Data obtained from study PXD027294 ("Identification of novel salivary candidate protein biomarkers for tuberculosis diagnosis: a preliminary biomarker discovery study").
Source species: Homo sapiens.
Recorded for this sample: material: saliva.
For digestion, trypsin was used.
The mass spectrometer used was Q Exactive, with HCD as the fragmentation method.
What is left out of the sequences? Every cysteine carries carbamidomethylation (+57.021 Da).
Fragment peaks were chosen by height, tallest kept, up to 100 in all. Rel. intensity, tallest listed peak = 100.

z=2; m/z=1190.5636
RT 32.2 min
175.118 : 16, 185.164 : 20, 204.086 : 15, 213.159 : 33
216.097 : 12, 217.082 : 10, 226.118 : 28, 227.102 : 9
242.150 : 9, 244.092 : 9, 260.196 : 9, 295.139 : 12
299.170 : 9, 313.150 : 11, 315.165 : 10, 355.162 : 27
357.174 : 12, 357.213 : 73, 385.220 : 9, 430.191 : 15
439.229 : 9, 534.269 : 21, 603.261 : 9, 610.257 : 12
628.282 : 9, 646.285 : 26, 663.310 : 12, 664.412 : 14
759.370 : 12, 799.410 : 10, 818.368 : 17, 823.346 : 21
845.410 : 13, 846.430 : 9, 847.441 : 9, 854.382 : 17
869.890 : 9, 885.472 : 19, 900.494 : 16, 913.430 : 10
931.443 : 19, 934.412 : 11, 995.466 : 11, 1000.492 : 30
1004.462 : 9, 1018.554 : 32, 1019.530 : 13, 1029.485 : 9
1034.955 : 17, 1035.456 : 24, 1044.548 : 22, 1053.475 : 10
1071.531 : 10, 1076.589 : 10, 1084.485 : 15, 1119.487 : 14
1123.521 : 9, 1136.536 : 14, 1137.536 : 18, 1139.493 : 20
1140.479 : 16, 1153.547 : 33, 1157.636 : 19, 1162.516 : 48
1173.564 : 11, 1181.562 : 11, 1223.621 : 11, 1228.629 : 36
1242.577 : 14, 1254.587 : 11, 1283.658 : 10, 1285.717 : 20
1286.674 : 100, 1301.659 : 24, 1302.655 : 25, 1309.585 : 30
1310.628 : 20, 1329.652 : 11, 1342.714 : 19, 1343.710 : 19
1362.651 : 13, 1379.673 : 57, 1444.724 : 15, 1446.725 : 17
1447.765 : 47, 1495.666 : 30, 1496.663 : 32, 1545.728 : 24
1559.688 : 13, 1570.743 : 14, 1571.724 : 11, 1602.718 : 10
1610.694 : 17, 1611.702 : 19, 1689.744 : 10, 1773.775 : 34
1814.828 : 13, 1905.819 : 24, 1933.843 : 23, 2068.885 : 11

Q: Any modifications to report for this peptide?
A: No reportable modification.

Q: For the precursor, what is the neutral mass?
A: It is 2379.113 Da, since (m/z − 1.00728) × 2 gives that value.

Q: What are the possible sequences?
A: LVVSGADKDGEGLSTQCECNIK
Confidence: 99%

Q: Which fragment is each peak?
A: y3-NH3 357.213; b2 213.159; y13+i 1496.663; y13 1495.666; y11 1309.585; y5-NH3 646.285; y19^2+i 1035.456; y4 534.269; y6 823.346; y9 1139.493; a2 185.164; y14+i 1611.702; b9 885.472; y14 1610.694; y19^2 1034.955; y20^2 1084.485; int ADKD 430.191; y5 663.310; int GEGL 357.174; int SGA 216.097; b13-H2O 1223.621; parent-H2O^2 1181.562; y19 2068.885; int ADK 315.165; b11 1071.531; int GAD 244.092; y15^2 869.890; y2 260.196